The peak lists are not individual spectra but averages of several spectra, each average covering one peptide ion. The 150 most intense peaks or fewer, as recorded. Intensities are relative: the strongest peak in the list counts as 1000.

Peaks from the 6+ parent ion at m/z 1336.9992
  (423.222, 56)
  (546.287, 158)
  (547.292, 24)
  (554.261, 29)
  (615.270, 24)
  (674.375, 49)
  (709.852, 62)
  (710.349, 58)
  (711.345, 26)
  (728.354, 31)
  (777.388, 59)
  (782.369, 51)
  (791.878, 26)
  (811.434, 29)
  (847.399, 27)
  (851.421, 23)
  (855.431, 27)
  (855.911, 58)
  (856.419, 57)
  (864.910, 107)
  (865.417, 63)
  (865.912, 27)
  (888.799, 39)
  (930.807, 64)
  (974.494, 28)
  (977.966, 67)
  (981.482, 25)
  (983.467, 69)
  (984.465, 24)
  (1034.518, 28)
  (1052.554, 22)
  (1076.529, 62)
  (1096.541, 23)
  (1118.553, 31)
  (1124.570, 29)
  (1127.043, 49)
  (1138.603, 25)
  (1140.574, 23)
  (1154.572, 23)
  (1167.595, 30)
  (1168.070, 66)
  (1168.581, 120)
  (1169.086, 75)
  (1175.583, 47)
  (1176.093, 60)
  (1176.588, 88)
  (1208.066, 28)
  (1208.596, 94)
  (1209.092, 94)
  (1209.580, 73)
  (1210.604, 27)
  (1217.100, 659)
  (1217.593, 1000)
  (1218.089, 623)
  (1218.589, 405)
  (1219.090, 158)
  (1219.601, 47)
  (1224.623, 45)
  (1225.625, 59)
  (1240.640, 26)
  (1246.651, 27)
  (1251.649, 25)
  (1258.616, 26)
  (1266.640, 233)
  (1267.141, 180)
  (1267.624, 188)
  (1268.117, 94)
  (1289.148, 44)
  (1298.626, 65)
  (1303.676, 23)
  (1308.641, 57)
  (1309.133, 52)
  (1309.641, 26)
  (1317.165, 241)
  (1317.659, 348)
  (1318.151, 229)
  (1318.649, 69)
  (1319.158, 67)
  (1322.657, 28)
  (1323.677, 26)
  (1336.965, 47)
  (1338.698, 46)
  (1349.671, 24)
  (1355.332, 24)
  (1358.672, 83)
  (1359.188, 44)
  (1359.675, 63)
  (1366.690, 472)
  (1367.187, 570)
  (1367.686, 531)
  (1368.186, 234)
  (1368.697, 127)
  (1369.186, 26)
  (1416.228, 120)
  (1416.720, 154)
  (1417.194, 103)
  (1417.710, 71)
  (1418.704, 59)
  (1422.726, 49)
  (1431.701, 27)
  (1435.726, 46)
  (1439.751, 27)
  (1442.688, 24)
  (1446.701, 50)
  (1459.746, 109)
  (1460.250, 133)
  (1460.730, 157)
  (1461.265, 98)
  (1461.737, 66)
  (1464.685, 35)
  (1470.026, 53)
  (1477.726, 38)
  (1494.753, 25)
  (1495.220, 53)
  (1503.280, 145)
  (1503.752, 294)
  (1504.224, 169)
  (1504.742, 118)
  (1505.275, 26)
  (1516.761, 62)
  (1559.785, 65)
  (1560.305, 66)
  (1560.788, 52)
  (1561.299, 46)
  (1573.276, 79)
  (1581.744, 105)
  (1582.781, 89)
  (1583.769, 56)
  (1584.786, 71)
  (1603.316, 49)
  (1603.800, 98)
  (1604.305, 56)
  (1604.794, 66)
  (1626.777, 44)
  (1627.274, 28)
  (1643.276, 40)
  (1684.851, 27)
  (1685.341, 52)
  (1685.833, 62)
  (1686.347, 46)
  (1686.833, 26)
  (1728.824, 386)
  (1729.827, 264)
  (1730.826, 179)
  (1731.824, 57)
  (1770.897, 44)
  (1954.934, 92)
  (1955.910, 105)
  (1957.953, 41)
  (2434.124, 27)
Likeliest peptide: STSGGTAALGC[Carbamidomethyl]LVKDYFPEPVTVSWN[Deamidated]SGALTSGVHTFPAVLQSSGLYSLSSVVTVPSSSLGTQTYIC[Carbamidomethyl]NVNHKPSNTK, weak / STSGGTAALGC[Carbamidomethyl]LVKDYFPEPVTVSWNSGALTSGVHTFPAVLQ[Deamidated]SSGLYSLSSVVTVPSSSLGTQTYIC[Carbamidomethyl]NVNHKPSNTK, very weak
Fragment ions under the best match:
546.287  y5
674.375  y6
811.434  y7
1138.603  y10
1298.626  y11
981.482  y17++
1168.581  y21++
1217.100  y22++
1266.640  y23++
1317.165  y24++
1366.690  y25++
1416.228  y26++
1459.746  y27++
1503.280  y28++
1559.785  y29++
1603.316  y30++
1684.851  y31++
1076.529  b12
1175.583  b13
1303.676  b14
709.852  b15++
1581.744  b16
1728.824  b17
864.910  b17++
1954.934  b19
977.966  b19++
1477.726  b29++
1584.786  b31++
1355.332  b40+++
1435.726  b42+++
1464.685  b43+++
1208.066  y22-H2O++
1208.596  y22-NH3++
1308.641  y24-NH3++
1494.753  y28-NH3++
615.270  b8-H2O
728.354  b9-H2O
782.369  b16-H2O++
855.911  b17-H2O++
1167.595  b23-NH3++
1210.604  b24-H2O++
423.222  PEPV internal
554.261  KDYF internal
547.292  y5 M+1
710.349  b15++ M+1
856.419  b17-H2O++ M+1
865.417  b17++ M+1
865.912  b17++ M+2
1169.086  y21++ M+1
1209.092  y22-NH3++ M+1
1209.580  y22-NH3++ M+2
1217.593  y22++ M+1
1218.089  y22++ M+2
1218.589  y22++ M+3
1267.141  y23++ M+1
1267.624  y23++ M+2
1268.117  y23++ M+3
1309.133  y24-NH3++ M+1
1309.641  y24-NH3++ M+2
1317.659  y24++ M+1
1318.151  y24++ M+2
1318.649  y24++ M+3
1367.187  y25++ M+1
1367.686  y25++ M+2
1368.186  y25++ M+3
1416.720  y26++ M+1
1460.250  y27++ M+1
1460.730  y27++ M+2
1560.305  y29++ M+1
1560.788  y29++ M+2
1561.299  y29++ M+3
1603.800  y30++ M+1
1604.305  y30++ M+2
1604.794  y30++ M+3
1685.341  y31++ M+1
1685.833  y31++ M+2
1686.347  y31++ M+3
1729.827  b17 M+1
1730.826  b17 M+2
1731.824  b17 M+3
1955.910  b19 M+1

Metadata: Dissociation method: HCD.